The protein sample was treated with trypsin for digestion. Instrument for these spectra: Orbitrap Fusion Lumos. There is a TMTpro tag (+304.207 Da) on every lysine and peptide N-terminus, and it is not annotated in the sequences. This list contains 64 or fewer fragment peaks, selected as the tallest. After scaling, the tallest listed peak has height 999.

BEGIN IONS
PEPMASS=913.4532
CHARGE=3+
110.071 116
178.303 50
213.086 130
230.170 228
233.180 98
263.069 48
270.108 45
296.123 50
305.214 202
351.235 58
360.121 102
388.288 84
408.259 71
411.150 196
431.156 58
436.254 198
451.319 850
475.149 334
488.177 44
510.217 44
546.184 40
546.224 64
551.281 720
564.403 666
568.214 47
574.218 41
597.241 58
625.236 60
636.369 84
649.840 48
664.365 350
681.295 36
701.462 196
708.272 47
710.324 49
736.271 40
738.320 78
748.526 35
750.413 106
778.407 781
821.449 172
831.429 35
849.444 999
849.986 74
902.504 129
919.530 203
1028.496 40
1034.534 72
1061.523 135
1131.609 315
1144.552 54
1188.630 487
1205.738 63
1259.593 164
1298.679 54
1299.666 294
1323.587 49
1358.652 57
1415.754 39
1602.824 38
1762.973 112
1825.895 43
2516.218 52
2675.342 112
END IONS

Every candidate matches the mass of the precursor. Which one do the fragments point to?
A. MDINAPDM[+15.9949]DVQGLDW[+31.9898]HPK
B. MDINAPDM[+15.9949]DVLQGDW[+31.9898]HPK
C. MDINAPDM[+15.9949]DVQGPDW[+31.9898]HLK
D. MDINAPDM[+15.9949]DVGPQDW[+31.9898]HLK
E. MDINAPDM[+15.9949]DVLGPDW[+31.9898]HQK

The peptide is MDINAPDM[+15.9949]DVQGPDW[+31.9898]HLK (C). Matched b and y ions by option: 11 for A, 9 for B, 15 for C, 13 for D and 9 for E.

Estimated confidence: 0.90
Ion assignments:
  451.319 y1
  564.403 y2
  701.462 y3
  351.235 y3^2+
  919.530 y4
  1131.609 y6
  1188.630 y7
  1415.754 y9
  436.254 b1
  551.281 b2
  664.365 b3
  778.407 b4
  849.444 b5
  1061.523 b7
  1323.587 b9
  902.504 y4-17
  1298.679 y8-18
  1299.666 y8-17
  649.840 y8-18^2+
  1825.895 y13-64
  831.429 b5-18
  1259.593 b9-64
  1358.652 b10-64
  408.259 a1
  636.369 a3
  750.413 a4
  821.449 a5
  213.086 int. PD
  263.069 int. DM[+15.9949]
  270.108 int. GPD
  360.121 int. PDM[+15.9949]
  431.156 int. PDW[+31.9898]
  475.149 int. PDM[+15.9949]D
  488.177 int. GPDW[+31.9898]
  568.214 int. PDW[+31.9898]H
  574.218 int. PDM[+15.9949]DV
  681.295 int. PDW[+31.9898]HL
  110.071 immonium H
  305.214 whole tag